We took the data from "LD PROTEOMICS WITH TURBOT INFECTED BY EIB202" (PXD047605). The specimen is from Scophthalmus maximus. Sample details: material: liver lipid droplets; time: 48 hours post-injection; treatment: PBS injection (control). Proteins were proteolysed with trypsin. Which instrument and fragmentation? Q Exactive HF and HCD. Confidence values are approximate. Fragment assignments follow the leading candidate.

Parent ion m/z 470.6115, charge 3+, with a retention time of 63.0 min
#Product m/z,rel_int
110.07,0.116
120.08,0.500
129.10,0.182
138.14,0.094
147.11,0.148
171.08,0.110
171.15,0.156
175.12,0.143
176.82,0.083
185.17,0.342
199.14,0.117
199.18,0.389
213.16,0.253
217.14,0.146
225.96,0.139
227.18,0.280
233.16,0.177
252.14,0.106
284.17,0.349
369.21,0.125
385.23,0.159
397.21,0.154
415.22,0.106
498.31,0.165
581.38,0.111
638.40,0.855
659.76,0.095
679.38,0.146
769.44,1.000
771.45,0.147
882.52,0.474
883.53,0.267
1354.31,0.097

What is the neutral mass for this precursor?
1408.813 Da [(m/z − 1.00728) × 3].

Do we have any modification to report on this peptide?
No.

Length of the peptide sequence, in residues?
The peptide is 13 residues long.

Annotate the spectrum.
147.11,y1
284.17,y2
581.38,y5
638.40,y6
769.44,y7
385.23,y7 2+
882.52,y8
498.31,y9 2+
415.22,b4
129.10,y1-H2O
397.21,b4-H2O
171.15,internal-VV-CO
185.17,internal-VI-CO
199.14,internal-VV
199.18,internal-II-CO
213.16,internal-VI
227.18,internal-II
110.07,imm H

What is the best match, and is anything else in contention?
#1 ESVVIIMGALIHK, probability 99%

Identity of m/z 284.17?
That's y2 at m/z 284.17, in other words the last 2 residues (HK), charge 1+.